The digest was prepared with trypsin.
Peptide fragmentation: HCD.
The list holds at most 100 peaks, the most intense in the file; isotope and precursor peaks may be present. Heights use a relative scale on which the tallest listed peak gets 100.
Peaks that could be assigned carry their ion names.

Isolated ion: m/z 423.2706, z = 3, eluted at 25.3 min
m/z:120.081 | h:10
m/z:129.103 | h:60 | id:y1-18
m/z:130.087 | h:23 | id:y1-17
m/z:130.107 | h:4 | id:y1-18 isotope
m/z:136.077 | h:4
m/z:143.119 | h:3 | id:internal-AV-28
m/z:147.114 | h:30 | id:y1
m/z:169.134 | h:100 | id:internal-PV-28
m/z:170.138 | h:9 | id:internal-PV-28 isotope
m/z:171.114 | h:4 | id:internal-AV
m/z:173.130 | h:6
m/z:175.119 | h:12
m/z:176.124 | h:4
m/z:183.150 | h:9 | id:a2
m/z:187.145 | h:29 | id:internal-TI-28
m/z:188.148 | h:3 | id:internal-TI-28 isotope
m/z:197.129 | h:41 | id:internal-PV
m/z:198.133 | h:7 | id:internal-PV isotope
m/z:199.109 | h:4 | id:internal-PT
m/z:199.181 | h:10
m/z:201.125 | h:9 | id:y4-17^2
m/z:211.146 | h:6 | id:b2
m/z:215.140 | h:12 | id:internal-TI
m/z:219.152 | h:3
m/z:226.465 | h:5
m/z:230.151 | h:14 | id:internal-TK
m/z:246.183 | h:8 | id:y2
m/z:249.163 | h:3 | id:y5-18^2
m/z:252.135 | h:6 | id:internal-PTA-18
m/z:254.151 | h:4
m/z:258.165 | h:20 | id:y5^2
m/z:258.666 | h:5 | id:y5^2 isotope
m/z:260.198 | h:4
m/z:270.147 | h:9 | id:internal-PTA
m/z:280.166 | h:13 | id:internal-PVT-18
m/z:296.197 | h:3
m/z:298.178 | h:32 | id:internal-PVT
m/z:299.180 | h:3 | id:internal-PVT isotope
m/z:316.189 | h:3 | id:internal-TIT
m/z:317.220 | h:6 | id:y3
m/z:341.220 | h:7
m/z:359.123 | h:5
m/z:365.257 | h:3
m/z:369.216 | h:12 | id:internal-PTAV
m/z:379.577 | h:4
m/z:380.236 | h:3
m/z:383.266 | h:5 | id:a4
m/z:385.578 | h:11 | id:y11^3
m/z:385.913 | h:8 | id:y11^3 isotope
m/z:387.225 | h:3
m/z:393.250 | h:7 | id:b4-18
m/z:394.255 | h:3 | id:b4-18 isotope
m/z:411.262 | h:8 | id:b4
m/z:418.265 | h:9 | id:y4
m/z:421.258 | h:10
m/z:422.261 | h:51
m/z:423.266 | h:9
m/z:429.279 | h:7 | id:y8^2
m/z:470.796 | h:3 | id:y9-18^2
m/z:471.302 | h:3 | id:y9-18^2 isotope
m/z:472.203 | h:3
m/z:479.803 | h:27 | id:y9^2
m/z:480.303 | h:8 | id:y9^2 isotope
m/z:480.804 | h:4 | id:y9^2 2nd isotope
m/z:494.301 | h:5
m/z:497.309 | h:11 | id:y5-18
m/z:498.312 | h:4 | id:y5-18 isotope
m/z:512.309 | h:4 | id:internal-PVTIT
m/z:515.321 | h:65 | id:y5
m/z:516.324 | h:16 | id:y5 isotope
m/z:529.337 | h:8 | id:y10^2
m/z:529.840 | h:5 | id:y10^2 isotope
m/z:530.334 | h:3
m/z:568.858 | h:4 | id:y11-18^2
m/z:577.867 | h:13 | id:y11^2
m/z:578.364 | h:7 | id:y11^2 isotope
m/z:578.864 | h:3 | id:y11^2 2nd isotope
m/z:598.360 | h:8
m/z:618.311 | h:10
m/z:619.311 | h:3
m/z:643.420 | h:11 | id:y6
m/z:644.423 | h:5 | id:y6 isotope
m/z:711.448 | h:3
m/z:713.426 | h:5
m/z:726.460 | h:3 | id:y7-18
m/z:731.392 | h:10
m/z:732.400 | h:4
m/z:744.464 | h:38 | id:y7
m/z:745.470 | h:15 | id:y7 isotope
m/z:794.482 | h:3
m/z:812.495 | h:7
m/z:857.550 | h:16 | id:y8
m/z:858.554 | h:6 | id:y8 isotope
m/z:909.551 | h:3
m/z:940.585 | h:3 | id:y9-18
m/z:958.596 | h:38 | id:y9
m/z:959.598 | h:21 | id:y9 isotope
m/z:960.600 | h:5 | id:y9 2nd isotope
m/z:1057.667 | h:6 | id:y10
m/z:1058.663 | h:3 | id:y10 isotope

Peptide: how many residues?
12 amino acid residues.

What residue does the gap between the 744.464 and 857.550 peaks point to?
The distance between the peaks is 113.086, which fits the residue mass of leucine or isoleucine (L/I), 113.084.

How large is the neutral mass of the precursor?
Multiplying (m/z − 1.00728) by 3 gives a neutral mass of 1266.790 Da.

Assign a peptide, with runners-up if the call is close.
IPVTITKPTAVK
ID confidence: 0.99
Alternative assignments: none